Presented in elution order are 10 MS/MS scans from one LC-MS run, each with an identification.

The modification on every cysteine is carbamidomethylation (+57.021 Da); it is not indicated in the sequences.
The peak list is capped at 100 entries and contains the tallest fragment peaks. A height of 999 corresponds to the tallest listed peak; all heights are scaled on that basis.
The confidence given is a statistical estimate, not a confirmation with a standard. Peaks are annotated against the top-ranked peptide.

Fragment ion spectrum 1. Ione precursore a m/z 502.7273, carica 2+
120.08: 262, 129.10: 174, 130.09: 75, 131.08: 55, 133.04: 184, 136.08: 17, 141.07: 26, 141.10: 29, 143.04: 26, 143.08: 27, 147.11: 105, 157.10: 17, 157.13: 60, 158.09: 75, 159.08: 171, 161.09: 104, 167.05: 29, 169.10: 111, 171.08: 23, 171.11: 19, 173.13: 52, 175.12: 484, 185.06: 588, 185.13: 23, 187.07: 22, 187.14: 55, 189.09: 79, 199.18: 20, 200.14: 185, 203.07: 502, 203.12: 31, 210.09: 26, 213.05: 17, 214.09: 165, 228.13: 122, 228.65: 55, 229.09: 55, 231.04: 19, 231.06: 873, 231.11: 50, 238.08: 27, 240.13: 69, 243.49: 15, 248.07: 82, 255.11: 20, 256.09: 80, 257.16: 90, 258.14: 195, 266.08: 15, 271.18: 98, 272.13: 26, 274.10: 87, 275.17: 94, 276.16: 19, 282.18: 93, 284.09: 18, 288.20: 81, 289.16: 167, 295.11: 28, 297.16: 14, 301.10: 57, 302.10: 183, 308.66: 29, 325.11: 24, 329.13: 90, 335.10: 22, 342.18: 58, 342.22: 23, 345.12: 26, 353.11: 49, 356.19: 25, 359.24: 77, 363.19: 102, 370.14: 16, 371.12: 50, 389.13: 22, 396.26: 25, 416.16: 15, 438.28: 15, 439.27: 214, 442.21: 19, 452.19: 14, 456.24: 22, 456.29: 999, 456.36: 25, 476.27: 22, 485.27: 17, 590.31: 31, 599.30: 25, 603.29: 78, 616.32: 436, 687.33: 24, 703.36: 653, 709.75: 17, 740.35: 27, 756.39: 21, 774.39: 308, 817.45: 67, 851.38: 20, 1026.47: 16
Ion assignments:
* 175.12 = y1
* 288.20 = y2
* 359.24 = y3
* 456.29 = y4
* 228.65 = y4++
* 616.32 = y5
* 308.66 = y5++
* 703.36 = y6
* 774.39 = y7
* 231.06 = b2
* 302.10 = b3
* 389.13 = b4
* 158.09 = y1-NH3
* 271.18 = y2-NH3
* 342.22 = y3-NH3
* 438.28 = y4-H2O
* 439.27 = y4-NH3
* 599.30 = y5-NH3
* 756.39 = y7-H2O
* 213.05 = b2-H2O
* 284.09 = b3-H2O
* 371.12 = b4-H2O
* 203.07 = a2
* 274.10 = a3
* 131.08 = AS-CO internal
* 141.07 = AS-H2O internal
* 141.10 = PA-CO internal
* 157.13 = AL-CO internal
* 159.08 = AS internal
* 169.10 = PA internal
* 185.13 = AL internal
* 187.07 = DA internal
* 248.07 = SC internal
* 282.18 = PAL internal
* 329.13 = CPA internal
* 345.12 = SCP internal
* 416.16 = ASCP internal
* 442.21 = CPAL internal
* 133.04 = imm C(cam)
Best match: DDASCPALR
Est. probability: 0.99
Modified residues: only the fixed ones | Precursor error: +0.7 ppm | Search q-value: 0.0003 | From protein: Uncharacterized protein (TDE_1642, Q73M67) | Residues: 172-180 | Protein's organism: Treponema denticola | Order not shown by the fragments: none

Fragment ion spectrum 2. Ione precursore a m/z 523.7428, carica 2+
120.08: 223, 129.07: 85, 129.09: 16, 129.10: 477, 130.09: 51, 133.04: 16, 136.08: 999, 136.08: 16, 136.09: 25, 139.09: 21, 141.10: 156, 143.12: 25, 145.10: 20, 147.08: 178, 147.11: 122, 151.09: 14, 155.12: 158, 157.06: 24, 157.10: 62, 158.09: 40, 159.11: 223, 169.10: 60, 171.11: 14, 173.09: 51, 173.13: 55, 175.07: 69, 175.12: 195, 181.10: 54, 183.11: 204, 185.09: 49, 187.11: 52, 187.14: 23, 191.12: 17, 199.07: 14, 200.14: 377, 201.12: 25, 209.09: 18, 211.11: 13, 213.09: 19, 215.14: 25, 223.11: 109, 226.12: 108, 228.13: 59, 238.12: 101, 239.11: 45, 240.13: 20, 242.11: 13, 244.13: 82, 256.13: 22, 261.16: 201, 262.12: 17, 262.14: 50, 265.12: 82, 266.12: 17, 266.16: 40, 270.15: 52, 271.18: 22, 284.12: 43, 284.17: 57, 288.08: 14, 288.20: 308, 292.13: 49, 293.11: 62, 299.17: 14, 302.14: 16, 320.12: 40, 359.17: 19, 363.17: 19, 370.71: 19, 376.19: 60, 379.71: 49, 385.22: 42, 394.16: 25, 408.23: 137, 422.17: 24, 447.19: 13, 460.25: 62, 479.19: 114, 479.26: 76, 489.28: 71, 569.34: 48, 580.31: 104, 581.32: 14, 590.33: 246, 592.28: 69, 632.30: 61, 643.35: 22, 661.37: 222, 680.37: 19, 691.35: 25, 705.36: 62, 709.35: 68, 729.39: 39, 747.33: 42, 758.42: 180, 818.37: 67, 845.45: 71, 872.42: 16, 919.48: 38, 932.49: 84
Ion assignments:
* 147.11 = y1
* 261.16 = y2
* 408.23 = y3
* 479.26 = y4
* 240.13 = y4++
* 580.31 = y5
* 709.35 = y6
* 872.42 = y7
* 175.07 = b2
* 129.10 = y1-H2O
* 130.09 = y1-NH3
* 244.13 = y2-NH3
* 691.35 = y6-H2O
* 157.06 = b2-H2O
* 320.12 = b3-H2O
* 147.08 = a2
* 284.12 = ETA-H2O internal
* 302.14 = ETA internal
* 394.16 = YET internal
* 120.08 = imm F
* 136.08 = imm Y
Best match: SSYETAFNK
Est. probability: 0.99
Modified residues: none | Precursor error: -0.6 ppm | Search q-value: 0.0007 | From protein: Uncharacterized protein (TDE_1328, Q73N28) | Residues: 54-62 | Protein's organism: Treponema denticola | Order not shown by the fragments: none
Probably mixed in: LSSPATLNSR (2+, m/z 523.29): y1 175.12, b2 201.12, y3 376.19, y4 489.28, y5 590.33, y6 661.37, y7 758.42, y8 845.45, y9 932.49

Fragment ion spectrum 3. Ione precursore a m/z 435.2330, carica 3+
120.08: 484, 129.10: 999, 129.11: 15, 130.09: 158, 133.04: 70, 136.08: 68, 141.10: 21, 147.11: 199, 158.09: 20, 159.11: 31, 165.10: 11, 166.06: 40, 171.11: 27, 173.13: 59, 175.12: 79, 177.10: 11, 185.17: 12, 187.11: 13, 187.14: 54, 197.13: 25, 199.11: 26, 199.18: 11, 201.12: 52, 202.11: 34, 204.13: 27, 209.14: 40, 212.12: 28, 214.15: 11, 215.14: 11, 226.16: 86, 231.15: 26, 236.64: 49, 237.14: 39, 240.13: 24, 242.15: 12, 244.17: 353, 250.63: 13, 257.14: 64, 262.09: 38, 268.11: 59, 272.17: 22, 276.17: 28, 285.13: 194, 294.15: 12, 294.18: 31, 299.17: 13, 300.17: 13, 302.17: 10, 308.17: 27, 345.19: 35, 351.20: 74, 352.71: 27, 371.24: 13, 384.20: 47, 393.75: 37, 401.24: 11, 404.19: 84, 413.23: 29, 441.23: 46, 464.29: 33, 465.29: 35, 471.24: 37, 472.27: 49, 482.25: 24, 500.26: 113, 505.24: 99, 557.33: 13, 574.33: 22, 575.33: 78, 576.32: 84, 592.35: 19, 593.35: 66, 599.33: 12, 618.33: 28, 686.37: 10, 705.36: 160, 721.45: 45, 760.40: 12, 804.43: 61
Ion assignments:
* 147.11 = y1
* 244.17 = y2
* 404.19 = y3
* 505.24 = y4
* 618.33 = y5
* 705.36 = y6
* 804.43 = y7
* 471.24 = y8++
* 500.26 = b4
* 250.63 = b4++
* 599.33 = b5
* 686.37 = b6
* 129.10 = y1-H2O
* 130.09 = y1-NH3
* 226.16 = y2-H2O
* 199.11 = b2-NH3
* 345.19 = b3-H2O
* 482.25 = b4-H2O
* 472.27 = a4
* 302.17 = SIT internal
* 384.20 = FHV internal
* 401.24 = VSIT internal
* 413.23 = KFH internal
* 120.08 = imm F
* 133.04 = imm C(cam)
Best match: SKFHVSITCPK
Est. probability: 0.99
Modified residues: only the fixed ones | Precursor error: +1.3 ppm | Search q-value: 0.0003 | From protein: Lipoprotein (TDE_2164, Q73KQ3) | Residues: 183-193 | Protein's organism: Treponema denticola | Order not shown by the fragments: S1-F3

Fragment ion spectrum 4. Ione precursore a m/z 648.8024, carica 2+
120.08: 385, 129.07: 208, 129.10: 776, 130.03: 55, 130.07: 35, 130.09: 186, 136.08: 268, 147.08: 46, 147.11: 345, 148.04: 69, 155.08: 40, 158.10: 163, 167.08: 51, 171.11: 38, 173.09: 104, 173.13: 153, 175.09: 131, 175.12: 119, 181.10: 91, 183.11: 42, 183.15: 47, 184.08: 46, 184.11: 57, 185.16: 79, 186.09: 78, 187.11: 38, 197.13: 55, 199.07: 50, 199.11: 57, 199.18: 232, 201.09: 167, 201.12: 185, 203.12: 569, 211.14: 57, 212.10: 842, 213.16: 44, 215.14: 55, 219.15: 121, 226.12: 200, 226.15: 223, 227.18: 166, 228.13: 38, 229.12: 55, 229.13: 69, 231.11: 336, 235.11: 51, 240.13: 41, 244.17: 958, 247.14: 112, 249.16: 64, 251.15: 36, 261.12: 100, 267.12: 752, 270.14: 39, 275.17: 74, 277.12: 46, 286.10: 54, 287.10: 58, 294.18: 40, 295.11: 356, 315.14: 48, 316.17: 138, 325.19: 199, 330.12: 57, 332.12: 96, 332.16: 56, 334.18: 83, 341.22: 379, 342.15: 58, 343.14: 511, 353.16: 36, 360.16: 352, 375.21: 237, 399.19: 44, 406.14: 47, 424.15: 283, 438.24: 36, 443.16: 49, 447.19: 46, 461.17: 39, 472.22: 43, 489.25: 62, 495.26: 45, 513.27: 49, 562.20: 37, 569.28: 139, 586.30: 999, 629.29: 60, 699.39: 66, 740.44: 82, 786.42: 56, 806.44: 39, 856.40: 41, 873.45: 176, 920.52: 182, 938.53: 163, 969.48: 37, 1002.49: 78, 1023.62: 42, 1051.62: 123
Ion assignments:
* 147.11 = y1
* 244.17 = y2
* 375.21 = y3
* 489.25 = y4
* 586.30 = y5
* 699.39 = y6
* 786.42 = y7
* 873.45 = y8
* 1002.49 = y9
* 295.11 = b2
* 424.15 = b3
* 129.10 = y1-H2O
* 130.09 = y1-NH3
* 226.15 = y2-H2O
* 472.22 = y4-NH3
* 569.28 = y5-NH3
* 231.11 = b2-CH4SO
* 360.16 = b3-CH4SO
* 406.14 = b3-H2O
* 447.19 = b4-CH4SO
* 267.12 = a2
* 325.19 = IPN internal
* 343.14 = PNM internal
* 120.08 = imm F
Best match: M[Oxidation]FESSIPNMPK
Est. probability: 0.99
Modified residues: oxidation on M1 | Precursor error: +1.0 ppm | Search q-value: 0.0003 | From protein: Outer membrane hemin-binding protein A (TDE_2056, Q73L10) | Residues: 204-214 | Protein's organism: Treponema denticola | Order not shown by the fragments: M1-F2

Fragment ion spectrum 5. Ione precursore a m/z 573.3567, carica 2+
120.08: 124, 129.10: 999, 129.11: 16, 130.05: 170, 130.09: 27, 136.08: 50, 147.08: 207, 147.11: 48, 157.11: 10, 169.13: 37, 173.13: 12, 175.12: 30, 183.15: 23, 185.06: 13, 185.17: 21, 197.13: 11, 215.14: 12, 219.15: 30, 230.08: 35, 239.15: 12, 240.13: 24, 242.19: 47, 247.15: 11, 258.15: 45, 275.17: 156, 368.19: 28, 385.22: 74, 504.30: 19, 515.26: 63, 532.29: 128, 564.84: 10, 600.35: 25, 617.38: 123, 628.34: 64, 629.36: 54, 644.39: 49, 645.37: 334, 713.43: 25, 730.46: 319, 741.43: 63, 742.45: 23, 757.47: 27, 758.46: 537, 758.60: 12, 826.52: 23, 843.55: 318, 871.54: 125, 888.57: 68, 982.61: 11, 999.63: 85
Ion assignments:
* 147.08 = y1
* 275.17 = y2
* 385.22 = b3
* 532.29 = b4
* 645.37 = b5
* 758.46 = b6
* 871.54 = b7
* 999.63 = b8
* 130.05 = y1-NH3
* 258.15 = y2-NH3
* 239.15 = b2-NH3
* 368.19 = b3-NH3
* 515.26 = b4-NH3
* 628.34 = b5-NH3
* 741.43 = b6-NH3
* 982.61 = b8-NH3
* 504.30 = a4
* 617.38 = a5
* 730.46 = a6
* 843.55 = a7
* 564.84 = p-NH3++
* 242.19 = IK internal
* 120.08 = imm F
Best match: RVEFILIKQ
Est. probability: 0.99
Modified residues: none | Precursor error: +1.8 ppm | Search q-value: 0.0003 | From protein: OmpA family protein (TDE_2028, Q73L37) | Residues: 1330-1338 | Protein's organism: Treponema denticola | Order not shown by the fragments: R1-E3

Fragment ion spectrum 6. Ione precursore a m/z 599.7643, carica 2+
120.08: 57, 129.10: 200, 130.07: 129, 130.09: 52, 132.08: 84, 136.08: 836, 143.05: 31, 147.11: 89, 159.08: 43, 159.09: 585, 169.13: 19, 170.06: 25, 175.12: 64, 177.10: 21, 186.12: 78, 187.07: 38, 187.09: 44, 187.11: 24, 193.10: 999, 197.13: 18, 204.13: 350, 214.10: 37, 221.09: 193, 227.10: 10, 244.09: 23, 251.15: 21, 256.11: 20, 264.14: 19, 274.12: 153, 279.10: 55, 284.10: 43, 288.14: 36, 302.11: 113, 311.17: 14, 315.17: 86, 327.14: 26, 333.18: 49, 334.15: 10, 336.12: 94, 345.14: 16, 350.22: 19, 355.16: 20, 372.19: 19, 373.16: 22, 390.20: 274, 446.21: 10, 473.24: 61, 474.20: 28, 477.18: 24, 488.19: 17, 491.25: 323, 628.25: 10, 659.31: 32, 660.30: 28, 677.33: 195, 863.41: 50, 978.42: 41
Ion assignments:
* 147.11 = y1
* 204.13 = y2
* 333.18 = y3
* 390.20 = y4
* 491.25 = y5
* 677.33 = y6
* 863.41 = y7
* 221.09 = b2
* 336.12 = b3
* 129.10 = y1-H2O
* 130.09 = y1-NH3
* 186.12 = y2-H2O
* 187.11 = y2-NH3
* 315.17 = y3-H2O
* 372.19 = y4-H2O
* 473.24 = y5-H2O
* 659.31 = y6-H2O
* 660.30 = y6-NH3
* 193.10 = a2
* 159.08 = TG internal
* 187.07 = GE internal
* 244.09 = GEG internal
* 274.12 = DW-CO internal
* 279.10 = YD internal
* 302.11 = DW internal
* 345.14 = TGEG internal
* 373.16 = WW internal
* 488.19 = DWW internal
* 136.08 = imm Y
* 159.09 = imm W
Best match: GYDWWTGEGK
Est. probability: 0.99
Modified residues: none | Precursor error: +4.1 ppm | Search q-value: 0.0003 | From protein: Lipoprotein (TDE_0186, Q73RA5) | Residues: 405-414 | Protein's organism: Treponema denticola | Order not shown by the fragments: G1-Y2

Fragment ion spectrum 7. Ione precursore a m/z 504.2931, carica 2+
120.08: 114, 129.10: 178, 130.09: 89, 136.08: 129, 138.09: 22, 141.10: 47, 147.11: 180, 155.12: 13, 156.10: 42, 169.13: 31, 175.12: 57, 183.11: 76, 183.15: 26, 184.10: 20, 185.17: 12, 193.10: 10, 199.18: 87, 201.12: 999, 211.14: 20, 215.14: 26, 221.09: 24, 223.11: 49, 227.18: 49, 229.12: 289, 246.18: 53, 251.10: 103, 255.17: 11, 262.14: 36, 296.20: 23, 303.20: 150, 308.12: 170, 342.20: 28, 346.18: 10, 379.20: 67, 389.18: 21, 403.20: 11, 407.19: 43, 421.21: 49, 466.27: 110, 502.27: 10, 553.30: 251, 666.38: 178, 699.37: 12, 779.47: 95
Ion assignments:
* 147.11 = y1
* 246.18 = y2
* 303.20 = y3
* 466.27 = y4
* 553.30 = y5
* 666.38 = y6
* 779.47 = y7
* 229.12 = b2
* 342.20 = b3
* 129.10 = y1-H2O
* 130.09 = y1-NH3
* 201.12 = a2
* 193.10 = YG-CO internal
* 199.18 = LL-CO internal
* 221.09 = YG internal
* 223.11 = SY-CO internal
* 227.18 = LL internal
* 251.10 = SY internal
* 308.12 = SYG internal
* 407.19 = SYGV internal
* 421.21 = ISYG internal
* 136.08 = imm Y
Best match: DLLISYGVK
Est. probability: 0.99
Modified residues: none | Precursor error: +1.7 ppm | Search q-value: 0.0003 | From protein: Glycosyl transferase, group 1 family protein (TDE_2034, Q73L31) | Residues: 163-171 | Protein's organism: Treponema denticola | Order not shown by the fragments: D1-L2

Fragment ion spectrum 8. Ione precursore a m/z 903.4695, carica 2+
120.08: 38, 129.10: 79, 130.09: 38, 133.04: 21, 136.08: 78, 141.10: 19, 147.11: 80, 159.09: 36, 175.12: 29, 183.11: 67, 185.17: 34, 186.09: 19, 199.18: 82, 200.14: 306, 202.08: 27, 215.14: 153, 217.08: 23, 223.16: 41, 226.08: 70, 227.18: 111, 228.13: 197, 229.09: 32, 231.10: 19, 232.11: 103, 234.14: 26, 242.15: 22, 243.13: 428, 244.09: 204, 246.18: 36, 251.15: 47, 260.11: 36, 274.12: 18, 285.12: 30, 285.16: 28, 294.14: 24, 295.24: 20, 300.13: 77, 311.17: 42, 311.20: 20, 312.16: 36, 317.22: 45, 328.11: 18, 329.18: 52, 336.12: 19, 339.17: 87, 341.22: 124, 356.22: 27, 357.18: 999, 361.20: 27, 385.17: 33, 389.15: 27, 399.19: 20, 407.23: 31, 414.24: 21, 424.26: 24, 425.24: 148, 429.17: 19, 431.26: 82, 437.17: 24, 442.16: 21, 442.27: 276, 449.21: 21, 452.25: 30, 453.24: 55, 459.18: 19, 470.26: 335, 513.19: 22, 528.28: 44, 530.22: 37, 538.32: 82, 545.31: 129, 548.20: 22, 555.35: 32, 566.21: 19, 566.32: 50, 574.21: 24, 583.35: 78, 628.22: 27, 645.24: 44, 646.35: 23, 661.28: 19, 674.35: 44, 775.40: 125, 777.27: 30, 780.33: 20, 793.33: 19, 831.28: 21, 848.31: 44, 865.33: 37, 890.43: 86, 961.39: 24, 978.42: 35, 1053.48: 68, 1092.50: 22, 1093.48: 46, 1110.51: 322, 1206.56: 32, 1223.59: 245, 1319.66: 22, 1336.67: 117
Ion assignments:
* 147.11 = y1
* 246.18 = y2
* 317.22 = y3
* 431.26 = y4
* 545.31 = y5
* 674.35 = y6
* 775.40 = y7
* 890.43 = y8
* 1053.48 = y9
* 1110.51 = y10
* 1223.59 = y11
* 1336.67 = y12
* 243.13 = b2
* 357.18 = b3
* 470.26 = b4
* 583.35 = b5
* 129.10 = y1-H2O
* 130.09 = y1-NH3
* 528.28 = y5-NH3
* 1092.50 = y10-H2O
* 1093.48 = y10-NH3
* 1206.56 = y11-NH3
* 1319.66 = y12-NH3
* 339.17 = b3-H2O
* 452.25 = b4-H2O
* 453.24 = b4-NH3
* 566.32 = b5-NH3
* 215.14 = a2
* 329.18 = a3
* 442.27 = a4
* 555.35 = a5
* 186.09 = NA internal
* 199.18 = II-CO internal
* 200.14 = NI-CO internal
* 217.08 = DT internal
* 226.08 = EN-H2O internal
* 227.18 = II internal
* 228.13 = NI internal
* 229.09 = NN internal
* 231.10 = TE internal
* 244.09 = EN internal
* 285.16 = NAV internal
* 300.13 = NNA internal
* 336.12 = GYD internal
* 341.22 = NII internal
* 437.17 = GYDT internal
* 449.21 = LGYD internal
* 459.18 = TENN internal
* 136.08 = imm Y
Best match: IENIILGYDTENNAVK
Est. probability: 0.99
Modified residues: none | Precursor error: +2.1 ppm | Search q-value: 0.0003 | From protein: Formate--tetrahydrofolate ligase (fhs, Q73RR6) | Residues: 217-232 | Protein's organism: Treponema denticola | Order not shown by the fragments: I1-E2

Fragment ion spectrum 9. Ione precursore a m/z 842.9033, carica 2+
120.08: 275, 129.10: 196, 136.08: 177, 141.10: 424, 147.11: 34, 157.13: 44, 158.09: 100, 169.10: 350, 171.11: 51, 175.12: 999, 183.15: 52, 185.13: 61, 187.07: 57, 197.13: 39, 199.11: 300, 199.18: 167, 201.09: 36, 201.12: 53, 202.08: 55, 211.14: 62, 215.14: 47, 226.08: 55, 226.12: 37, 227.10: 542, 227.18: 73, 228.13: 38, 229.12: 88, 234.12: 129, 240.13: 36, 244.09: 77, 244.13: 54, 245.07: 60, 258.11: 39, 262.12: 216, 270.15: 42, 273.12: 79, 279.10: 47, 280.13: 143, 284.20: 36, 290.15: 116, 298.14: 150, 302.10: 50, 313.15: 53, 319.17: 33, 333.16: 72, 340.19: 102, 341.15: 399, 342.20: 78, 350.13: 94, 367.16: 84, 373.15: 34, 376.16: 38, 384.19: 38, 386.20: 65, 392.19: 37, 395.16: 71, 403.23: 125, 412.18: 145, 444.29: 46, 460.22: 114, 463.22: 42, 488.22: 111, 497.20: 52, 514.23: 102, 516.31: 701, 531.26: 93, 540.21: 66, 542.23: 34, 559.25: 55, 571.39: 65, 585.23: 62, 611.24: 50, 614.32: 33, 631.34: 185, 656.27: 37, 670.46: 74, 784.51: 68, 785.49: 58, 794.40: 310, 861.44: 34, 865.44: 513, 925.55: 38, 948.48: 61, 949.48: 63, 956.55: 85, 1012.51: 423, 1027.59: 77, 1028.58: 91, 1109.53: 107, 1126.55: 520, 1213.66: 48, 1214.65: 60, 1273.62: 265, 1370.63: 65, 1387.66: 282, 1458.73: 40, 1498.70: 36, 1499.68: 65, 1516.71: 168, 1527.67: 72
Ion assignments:
* 175.12 = y1
* 290.15 = y2
* 403.23 = y3
* 516.31 = y4
* 631.34 = y5
* 794.40 = y6
* 865.44 = y7
* 1012.51 = y8
* 1126.55 = y9
* 1273.62 = y10
* 1387.66 = y11
* 1516.71 = y12
* 169.10 = b2
* 298.14 = b3
* 412.18 = b4
* 559.25 = b5
* 158.09 = y1-NH3
* 273.12 = y2-NH3
* 386.20 = y3-NH3
* 614.32 = y5-NH3
* 1109.53 = y9-NH3
* 1370.63 = y11-NH3
* 1498.70 = y12-H2O
* 1499.68 = y12-NH3
* 280.13 = b3-H2O
* 395.16 = b4-NH3
* 542.23 = b5-NH3
* 656.27 = b6-NH3
* 141.10 = a2
* 270.15 = a3
* 384.19 = a4
* 531.26 = a5
* 199.11 = PE-CO internal
* 201.12 = DI-CO internal
* 226.08 = EN-H2O internal
* 227.10 = PE internal
* 229.12 = DI internal
* 234.12 = NF-CO internal
* 244.09 = EN internal
* 262.12 = NF internal
* 279.10 = YD internal
* 333.16 = NFA internal
* 341.15 = PEN internal
* 350.13 = AYD internal
* 463.22 = AYDI internal
* 488.22 = PENF internal
* 497.20 = FAYD internal
* 120.08 = imm F
* 136.08 = imm Y
Best match: APENFNFAYDIIDR
Est. probability: 0.99
Modified residues: none | Precursor error: +1.6 ppm | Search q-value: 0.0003 | From protein: AMP-binding protein (TDE_0040, Q73RP5) | Residues: 26-39 | Protein's organism: Treponema denticola | Order not shown by the fragments: A1-P2
Probably mixed in: LLDEGEAGDNVGLLLR (2+, m/z 842.45): b2 227.18, b3 342.20, y5 571.39, y6 670.46, y7 784.51, y9 956.55, y10 1027.59

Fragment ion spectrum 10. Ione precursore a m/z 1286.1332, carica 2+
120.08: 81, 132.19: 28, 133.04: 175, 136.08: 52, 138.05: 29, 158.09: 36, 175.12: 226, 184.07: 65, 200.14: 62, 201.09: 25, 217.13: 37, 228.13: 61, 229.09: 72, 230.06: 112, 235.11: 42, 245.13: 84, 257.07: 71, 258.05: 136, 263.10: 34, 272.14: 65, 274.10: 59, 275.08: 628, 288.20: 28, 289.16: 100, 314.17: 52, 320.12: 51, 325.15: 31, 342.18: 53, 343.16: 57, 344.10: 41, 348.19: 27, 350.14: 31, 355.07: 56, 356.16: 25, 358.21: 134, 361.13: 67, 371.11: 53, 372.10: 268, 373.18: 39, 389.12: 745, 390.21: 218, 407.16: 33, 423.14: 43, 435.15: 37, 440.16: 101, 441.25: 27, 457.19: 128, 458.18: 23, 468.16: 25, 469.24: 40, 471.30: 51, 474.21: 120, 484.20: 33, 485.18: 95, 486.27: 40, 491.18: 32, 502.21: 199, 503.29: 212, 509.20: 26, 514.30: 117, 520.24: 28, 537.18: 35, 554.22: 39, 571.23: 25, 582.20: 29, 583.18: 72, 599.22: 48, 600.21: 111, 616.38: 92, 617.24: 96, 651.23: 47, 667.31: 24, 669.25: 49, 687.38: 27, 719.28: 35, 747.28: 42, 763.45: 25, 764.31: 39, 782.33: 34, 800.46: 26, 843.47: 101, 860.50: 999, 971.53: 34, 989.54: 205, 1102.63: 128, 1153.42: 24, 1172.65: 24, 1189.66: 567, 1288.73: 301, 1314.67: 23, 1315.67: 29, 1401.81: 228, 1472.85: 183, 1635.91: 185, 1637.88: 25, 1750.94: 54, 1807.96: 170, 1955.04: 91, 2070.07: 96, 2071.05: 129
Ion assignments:
* 175.12 = y1
* 289.16 = y2
* 390.21 = y3
* 503.29 = y4
* 616.38 = y5
* 763.45 = y6
* 860.50 = y7
* 989.54 = y8
* 1102.63 = y9
* 1189.66 = y10
* 1288.73 = y11
* 1401.81 = y12
* 1472.85 = y13
* 1635.91 = y14
* 1750.94 = y15
* 1807.96 = y16
* 1955.04 = y17
* 275.08 = b2
* 389.12 = b3
* 502.21 = b4
* 617.24 = b5
* 764.31 = b6
* 158.09 = y1-NH3
* 272.14 = y2-NH3
* 373.18 = y3-NH3
* 486.27 = y4-NH3
* 843.47 = y7-NH3
* 971.53 = y8-H2O
* 257.07 = b2-H2O
* 258.05 = b2-NH3
* 371.11 = b3-H2O
* 372.10 = b3-NH3
* 484.20 = b4-H2O
* 485.18 = b4-NH3
* 599.22 = b5-H2O
* 600.21 = b5-NH3
* 747.28 = b6-NH3
* 1153.42 = b10-NH3
* 133.04 = a1
* 361.13 = a3
* 474.21 = a4
* 200.14 = NI-CO internal
* 217.13 = PF-CO internal
* 228.13 = NI internal
* 229.09 = NN internal
* 235.11 = YA internal
* 245.13 = PF internal
* 263.10 = DF internal
* 320.12 = DFG internal
* 342.18 = NNI internal
* 343.16 = NID internal
* 348.19 = YAL internal
* 350.14 = DYA internal
* 358.21 = PFL internal
* 407.16 = GDYA internal
* 435.15 = DFGD internal
* 471.30 = PFLL internal
* 120.08 = imm F
* 136.08 = imm Y
Best match: CNNIDFGDYALVSLEPFLLTNR
Est. probability: 0.99
Modified residues: only the fixed ones | Precursor error: +1.7 ppm | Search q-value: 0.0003 | From protein: Large ribosomal subunit protein uL16 (rplP, Q73PM5) | Residues: 25-46 | Protein's organism: Treponema denticola | Order not shown by the fragments: C1-N2

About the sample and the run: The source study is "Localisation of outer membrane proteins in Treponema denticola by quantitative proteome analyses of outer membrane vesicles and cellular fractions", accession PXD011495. Biological source: Treponema denticola ATCC 35405. Experimental condition: strain: ATCC 35405. Protein digestion was performed with trypsin. Note that the data were acquired on Q Exactive with HCD fragmentation.